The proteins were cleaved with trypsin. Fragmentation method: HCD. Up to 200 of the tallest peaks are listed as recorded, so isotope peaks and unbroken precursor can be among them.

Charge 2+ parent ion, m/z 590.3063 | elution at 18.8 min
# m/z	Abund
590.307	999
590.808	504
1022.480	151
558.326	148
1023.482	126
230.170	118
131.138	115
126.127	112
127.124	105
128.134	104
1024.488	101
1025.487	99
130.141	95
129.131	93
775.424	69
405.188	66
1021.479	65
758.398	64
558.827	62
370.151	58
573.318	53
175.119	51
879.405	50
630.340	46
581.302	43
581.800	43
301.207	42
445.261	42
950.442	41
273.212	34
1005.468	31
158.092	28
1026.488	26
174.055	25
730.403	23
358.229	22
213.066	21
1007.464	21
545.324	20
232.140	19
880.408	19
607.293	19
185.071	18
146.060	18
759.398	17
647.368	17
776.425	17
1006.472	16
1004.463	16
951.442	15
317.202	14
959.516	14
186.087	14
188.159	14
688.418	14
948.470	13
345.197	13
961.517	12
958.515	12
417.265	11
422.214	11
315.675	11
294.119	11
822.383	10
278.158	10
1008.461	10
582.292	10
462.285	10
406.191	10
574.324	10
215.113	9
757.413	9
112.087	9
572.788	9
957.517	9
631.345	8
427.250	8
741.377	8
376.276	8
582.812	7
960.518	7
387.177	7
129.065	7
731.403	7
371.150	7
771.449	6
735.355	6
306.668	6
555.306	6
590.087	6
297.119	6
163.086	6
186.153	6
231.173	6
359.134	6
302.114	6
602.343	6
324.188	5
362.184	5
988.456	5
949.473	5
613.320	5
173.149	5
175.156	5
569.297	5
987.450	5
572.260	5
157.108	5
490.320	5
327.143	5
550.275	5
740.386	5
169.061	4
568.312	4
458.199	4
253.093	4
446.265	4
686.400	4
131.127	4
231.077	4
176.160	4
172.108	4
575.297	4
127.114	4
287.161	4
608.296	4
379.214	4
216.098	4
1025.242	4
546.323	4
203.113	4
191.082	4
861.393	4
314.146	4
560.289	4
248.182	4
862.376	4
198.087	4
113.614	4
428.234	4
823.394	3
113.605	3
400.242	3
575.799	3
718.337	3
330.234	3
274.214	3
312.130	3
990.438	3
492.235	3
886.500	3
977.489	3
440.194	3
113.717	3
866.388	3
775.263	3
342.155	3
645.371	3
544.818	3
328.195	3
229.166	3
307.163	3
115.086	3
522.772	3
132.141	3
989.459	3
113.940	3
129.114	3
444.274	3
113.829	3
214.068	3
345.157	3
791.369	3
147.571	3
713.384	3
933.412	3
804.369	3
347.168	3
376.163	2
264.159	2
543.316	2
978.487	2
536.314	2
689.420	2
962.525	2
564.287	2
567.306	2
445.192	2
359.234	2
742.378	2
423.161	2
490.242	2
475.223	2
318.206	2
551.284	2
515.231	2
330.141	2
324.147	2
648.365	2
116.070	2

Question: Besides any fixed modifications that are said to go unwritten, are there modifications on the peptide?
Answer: Yes. Reportable: a TMT 6/10/11-plex tag on the N-terminus and oxidation to kynurenine on W7.

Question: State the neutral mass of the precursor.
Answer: Using (m/z − 1.00728) × 2, the mass is 1178.598 Da.

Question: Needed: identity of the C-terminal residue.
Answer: Arginine, written R.

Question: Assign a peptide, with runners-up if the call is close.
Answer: (+229.16)-AGSQGQW(+3.99)GR
Posterior probability: 90%
Competing matches: none found

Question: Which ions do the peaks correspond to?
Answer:
y1: 175.119
y2: 232.140
y3: 422.214
y4: 550.275
y5: 607.293
y6: 735.355
y7: 822.383
y8: 879.405
b1: 301.207
b2: 358.229
b3: 445.261
b4: 573.318
b5: 630.340
b6: 758.398
b7: 948.470
y1-18: 157.108
y1-17: 158.092
y2-17: 215.113
y3-17: 405.188
y7-18: 804.369
y8-18: 861.393
y8-17: 862.376
b3-18: 427.250
b4-18: 555.306
b6-18: 740.386
b6-17: 741.377
a1: 273.212
a2: 330.234
a3: 417.265
a4: 545.324
a5: 602.343
a6: 730.403
precursor-18(2+): 581.302
precursor(2+): 590.307
int QGQ: 314.146
int GSQG: 330.141
int GQW(+3.99): 376.163
immonium R-17: 112.087
immonium R: 129.114
whole tag: 230.170
tag reporter: 126.127
tag reporter: 127.124
tag reporter: 128.134
tag reporter: 129.131
tag reporter: 130.141
tag reporter: 131.138
tag reporter M+1: 132.141
whole tag M+1: 231.173
a1 M+1: 274.214
b2 M+1: 359.234
y3-17 M+1: 406.191
b3 M+1: 446.265
a4 M+1: 546.323
b4 M+1: 574.324
precursor-18(2+) M+1: 581.800
precursor(2+) M+1: 590.808
y5 M+1: 608.296
b5 M+1: 631.345
a6 M+1: 731.403
b6-17 M+1: 742.378
b6 M+1: 759.398
y8 M+1: 880.408
b7 M+1: 949.473

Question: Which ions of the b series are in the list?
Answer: b1, b2, b3, b4, b5, b6 and b7.

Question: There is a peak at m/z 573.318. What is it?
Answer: The peak at m/z 573.318 comes from b4, that is, the first 4 residues (AGSQ), charge 1+.

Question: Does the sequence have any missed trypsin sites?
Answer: Zero missed sites.